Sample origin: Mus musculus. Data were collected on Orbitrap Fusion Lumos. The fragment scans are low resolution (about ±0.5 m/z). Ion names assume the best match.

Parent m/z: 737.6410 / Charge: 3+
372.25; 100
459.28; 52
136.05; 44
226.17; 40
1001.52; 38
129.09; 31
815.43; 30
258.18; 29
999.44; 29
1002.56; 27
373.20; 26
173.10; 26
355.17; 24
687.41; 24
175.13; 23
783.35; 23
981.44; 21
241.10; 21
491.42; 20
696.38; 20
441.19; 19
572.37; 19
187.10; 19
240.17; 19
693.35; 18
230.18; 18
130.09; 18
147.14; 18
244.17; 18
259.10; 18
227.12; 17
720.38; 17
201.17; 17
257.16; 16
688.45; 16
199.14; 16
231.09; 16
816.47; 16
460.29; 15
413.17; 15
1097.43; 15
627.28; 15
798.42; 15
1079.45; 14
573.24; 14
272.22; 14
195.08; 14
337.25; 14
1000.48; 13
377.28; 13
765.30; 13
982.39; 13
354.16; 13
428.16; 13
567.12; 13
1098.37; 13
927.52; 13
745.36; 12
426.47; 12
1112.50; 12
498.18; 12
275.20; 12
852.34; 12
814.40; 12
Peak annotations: 147.14 = y1 +K, 275.20 = y2 +Q, 372.25 = y3 +P, 459.28 = y4 +S, 230.18 = y4 2+, 572.37 = y5 +L, 687.41 = y6 +D, 815.43 = y7 +Q, 1001.52 = y9 +GE, 441.19 = b4, 498.18 = b5 +G, 627.28 = b6 +E, 1097.43 = b10, 129.09 = y1-H2O, 257.16 = y2-H2O, 258.18 = y2-NH3, 798.42 = y7-NH3, 199.14 = b2-H2O, 783.35 = b8-H3PO4, 1112.50 = b11-H3PO4, 413.17 = a4, 373.20 = y3 iso1, 460.29 = y4 iso1, 816.47 = y7 iso1, 1002.56 = y9 iso1, 1098.37 = b10 iso1
Plausible peptides:
* SESHGES[Phospho]SSELGEQDLSPQK - 0.45
* SESHGESS[Phospho]SELGEQDLSPQK - 0.35
* SESHGESSS[Phospho]ELGEQDLSPQK - 0.15
Localization is not certain.